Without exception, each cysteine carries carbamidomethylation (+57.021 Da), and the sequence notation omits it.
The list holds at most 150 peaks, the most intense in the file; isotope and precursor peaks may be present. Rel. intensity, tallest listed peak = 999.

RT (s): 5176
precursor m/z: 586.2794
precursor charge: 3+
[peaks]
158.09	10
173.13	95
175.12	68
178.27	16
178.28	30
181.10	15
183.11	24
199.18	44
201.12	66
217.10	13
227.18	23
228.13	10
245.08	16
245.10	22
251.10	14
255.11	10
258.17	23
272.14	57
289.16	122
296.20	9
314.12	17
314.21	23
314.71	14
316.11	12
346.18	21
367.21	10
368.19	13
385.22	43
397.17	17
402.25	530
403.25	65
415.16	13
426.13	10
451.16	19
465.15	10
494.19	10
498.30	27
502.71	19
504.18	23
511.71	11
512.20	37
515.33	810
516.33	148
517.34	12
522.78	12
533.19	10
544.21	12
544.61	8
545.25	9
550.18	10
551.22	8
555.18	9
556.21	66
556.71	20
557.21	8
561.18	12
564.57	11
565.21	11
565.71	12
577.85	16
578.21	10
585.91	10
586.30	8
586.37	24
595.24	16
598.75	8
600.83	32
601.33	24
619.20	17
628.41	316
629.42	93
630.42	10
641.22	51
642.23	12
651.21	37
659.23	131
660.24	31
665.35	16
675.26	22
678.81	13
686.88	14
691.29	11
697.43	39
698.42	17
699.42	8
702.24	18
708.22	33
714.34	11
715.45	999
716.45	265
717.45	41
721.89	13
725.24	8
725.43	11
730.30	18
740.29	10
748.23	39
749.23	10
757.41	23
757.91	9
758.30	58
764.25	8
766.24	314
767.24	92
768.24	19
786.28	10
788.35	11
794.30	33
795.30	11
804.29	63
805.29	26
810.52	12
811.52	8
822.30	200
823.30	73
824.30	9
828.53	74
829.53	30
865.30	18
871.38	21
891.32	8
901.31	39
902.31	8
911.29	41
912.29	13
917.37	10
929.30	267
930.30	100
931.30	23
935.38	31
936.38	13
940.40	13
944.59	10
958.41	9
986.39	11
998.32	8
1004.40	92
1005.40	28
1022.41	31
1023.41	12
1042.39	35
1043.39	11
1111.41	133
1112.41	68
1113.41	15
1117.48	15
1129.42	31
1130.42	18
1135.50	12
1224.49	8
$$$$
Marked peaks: y1+ at 175.12 | y2+ at 289.16 | y3+ at 402.25 | y4+ at 515.33 | y4++ at 258.17 | y5+ at 628.41 | y6+ at 715.45 | y7+ at 828.53 | b5+ at 651.21 | b6+ at 766.24 | b7+ at 929.30 | b8+ at 1042.39 | b9+ at 1129.42 | y1-NH3+ at 158.09 | y2-NH3+ at 272.14 | y3-NH3+ at 385.22 | y4-NH3+ at 498.30 | y6-H2O+ at 697.43 | y6-NH3+ at 698.42 | y7-H2O+ at 810.52 | b6-H2O+ at 748.23 | b7-H2O+ at 911.29 | b9-H2O+ at 1111.41 | b10-H2O+ at 1224.49 | a7+ at 901.31 | int(LS-CO) at 173.13 | int(LS-H2O) at 183.11 | int(LI-CO) at 199.18 | int(LS) at 201.12 | int(LI) at 227.18 | int(LN) at 228.13 | int(ED) at 245.08 | int(LSL-H2O) at 296.20 | int(LSL) at 314.21 | y3+ isotope at 403.25 | y4+ isotope at 516.33 | y4+ 2nd isotope at 517.34 | y5+ isotope at 629.42 | y5+ 2nd isotope at 630.42 | y6-NH3+ isotope at 699.42 | y6+ isotope at 716.45 | y6+ 2nd isotope at 717.45 | b6-H2O+ isotope at 749.23 | b6+ isotope at 767.24 | b6+ 2nd isotope at 768.24 | y7-H2O+ isotope at 811.52 | y7+ isotope at 829.53 | a7+ isotope at 902.31 | b7-H2O+ isotope at 912.29 | b7+ isotope at 930.30 | b7+ 2nd isotope at 931.30 | b8+ isotope at 1043.39 | b9-H2O+ isotope at 1112.41 | b9-H2O+ 2nd isotope at 1113.41 | b9+ isotope at 1130.42
Putative IDs:
#1 M[Dioxidation]PCTEDYLSLILNR, good
PTMs: dioxidation on M1
Theoretical neutral mass: 1755.8172 Da
Precursor error: -0.4 ppm
From protein: Albumin (ALB, P02769)
Protein positions: 469-482
Measured neutral mass: 1755.816 Da

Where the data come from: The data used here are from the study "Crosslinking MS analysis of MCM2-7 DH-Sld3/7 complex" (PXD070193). Sample from Saccharomyces cerevisiae. Experimental condition: run type: fraction series; material: purified MCM2-7 double hexamer-Sld3/Sld7 protein complex; treatment: BS3 crosslinking; dose: 5 mM BS3; extract: tryptic peptides, size exclusion enriched crosslinked peptides; fraction: SEC fraction 10. The digestion used trypsin. The instrument was Orbitrap Fusion Lumos.